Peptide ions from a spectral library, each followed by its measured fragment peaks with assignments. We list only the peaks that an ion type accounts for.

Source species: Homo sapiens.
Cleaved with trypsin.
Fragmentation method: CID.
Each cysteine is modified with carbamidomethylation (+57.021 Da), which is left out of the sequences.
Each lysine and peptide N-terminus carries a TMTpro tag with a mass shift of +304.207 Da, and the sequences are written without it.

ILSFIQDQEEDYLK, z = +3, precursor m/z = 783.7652
418.306 17 b1
531.372 13 b2
564.389 100 y2
727.476 15 y3
765.485 15 b4
842.521 12 y4
878.575 26 b5
971.529 9 y5
972.543 10 y5 13C
1121.645 5 b7
1249.699 7 b8
Estimated confidence: very high